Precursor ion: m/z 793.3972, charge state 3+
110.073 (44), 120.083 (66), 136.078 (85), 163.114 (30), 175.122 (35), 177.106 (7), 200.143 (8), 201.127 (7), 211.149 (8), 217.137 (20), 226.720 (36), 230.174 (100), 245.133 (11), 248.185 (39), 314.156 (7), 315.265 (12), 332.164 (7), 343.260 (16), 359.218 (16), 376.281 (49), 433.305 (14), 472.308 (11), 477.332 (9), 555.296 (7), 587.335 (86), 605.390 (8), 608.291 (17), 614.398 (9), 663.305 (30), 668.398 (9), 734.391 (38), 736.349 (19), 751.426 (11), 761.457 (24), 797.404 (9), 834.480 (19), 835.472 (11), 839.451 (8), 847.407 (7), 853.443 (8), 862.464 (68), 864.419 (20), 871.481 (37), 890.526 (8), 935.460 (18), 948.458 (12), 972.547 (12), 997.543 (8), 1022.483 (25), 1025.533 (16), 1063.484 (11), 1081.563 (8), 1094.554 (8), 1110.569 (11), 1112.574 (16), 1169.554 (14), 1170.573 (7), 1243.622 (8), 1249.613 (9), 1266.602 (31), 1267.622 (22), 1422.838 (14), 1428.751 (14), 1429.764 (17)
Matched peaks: 230.174: intact tag | 587.335: b3 | 136.078: imm Y | 862.464: b5 | 120.083: imm F | 734.391: b4 | 175.122: y1 | 1266.602: y11 | 1022.483: y9 | 1267.622: y11 isotope | 864.419: y7 | 736.349: y6 | 834.480: a5 | 935.460: y8 | 608.291: y5 | 1112.574: b7 | 1025.533: b6 | 359.218: b1 | 1169.554: y10 | 835.472: a5 isotope | 472.308: b2 | 245.133: y2-NH3 | 997.543: a6 | 1094.554: b7-H2O | 314.156: internal SPF-H2O | 1170.573: y10 isotope | 332.164: internal SPF
ID: [TMT6plex]-ELDFQYSPFSAQQSMQSR - confident
Chemical formula: C101[13C]4H157N26[15N]O34S | Monoisotopic mass: 2377.1212 Da | Mass error: +20.4 ppm | Matched intensity: 57%

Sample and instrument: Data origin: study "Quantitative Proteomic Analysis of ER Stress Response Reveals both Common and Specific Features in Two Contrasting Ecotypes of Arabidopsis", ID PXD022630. The material is from Arabidopsis thaliana. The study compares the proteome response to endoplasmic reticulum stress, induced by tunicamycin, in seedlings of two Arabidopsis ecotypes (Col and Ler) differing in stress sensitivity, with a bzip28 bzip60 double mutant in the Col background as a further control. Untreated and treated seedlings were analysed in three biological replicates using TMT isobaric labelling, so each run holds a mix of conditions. Sample details: material: whole seedlings. Protease for the digest: trypsin. MS instrument: Q Exactive | fragmentation: HCD.